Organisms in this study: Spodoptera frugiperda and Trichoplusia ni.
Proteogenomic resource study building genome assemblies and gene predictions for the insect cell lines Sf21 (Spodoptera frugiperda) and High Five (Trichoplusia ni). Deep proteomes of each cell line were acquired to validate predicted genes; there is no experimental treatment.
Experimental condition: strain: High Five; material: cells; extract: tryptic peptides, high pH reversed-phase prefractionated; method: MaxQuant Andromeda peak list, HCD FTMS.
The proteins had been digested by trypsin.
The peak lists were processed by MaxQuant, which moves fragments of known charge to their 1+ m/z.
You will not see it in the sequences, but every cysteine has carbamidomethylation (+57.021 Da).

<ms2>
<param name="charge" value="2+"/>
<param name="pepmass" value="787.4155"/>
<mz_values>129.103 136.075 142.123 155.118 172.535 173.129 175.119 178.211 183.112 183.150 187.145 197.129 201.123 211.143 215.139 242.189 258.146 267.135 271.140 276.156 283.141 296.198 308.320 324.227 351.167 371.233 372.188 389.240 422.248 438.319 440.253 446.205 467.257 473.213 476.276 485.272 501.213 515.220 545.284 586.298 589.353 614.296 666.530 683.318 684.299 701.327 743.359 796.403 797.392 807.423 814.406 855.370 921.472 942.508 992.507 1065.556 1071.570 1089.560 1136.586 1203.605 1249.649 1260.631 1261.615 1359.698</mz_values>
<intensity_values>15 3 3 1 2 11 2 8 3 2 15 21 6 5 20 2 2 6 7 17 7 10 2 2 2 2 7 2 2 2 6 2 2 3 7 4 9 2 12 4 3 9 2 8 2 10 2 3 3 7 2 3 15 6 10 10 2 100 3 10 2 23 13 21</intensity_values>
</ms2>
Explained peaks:
mz,ion
276.16,y2 +KE
389.24,y3 +I
476.28,y4 +S
589.35,y5 +L
807.42,y6 +W[Dioxidation]
921.47,y7 +N
992.51,y8 +A
1089.56,y9 +P
545.28,y9(2+)
1203.61,y10 +N
1260.63,y11 +G
1359.70,y12 +V
215.14,b2 +IT
371.23,b4 +VG
485.27,b5 +N
258.15,y2-18
197.13,b2-18
296.20,b3-18
467.26,b5-18
187.15,a2
173.13,int(TV-28)
183.11,int(TV-18)
201.12,int(TV)
242.19,int(IK)
271.14,int(VGN)
283.14,int(NPA)
372.19,int(TVGN)
446.21,int(NW[Dioxidation]L)
501.21,int(PANW[Dioxidation])
614.30,int(PANW[Dioxidation]L)
701.33,int(PANW[Dioxidation]LS)
Best candidate: ITVGNPANW[Dioxidation]LSIKE 90%
Modified residues: dioxidation on W9
Precursor mass error: +1.1 ppm
Intensity explained: 73%
Protein match: Phosphotriesterase-related protein (LOC113498045, A0A7E5VZM3)
Residues: 337-350
Species: Trichoplusia ni
Neutral mass: 1572.816 Da
Residues whose order the peaks leave open: I1-T2, K13-E14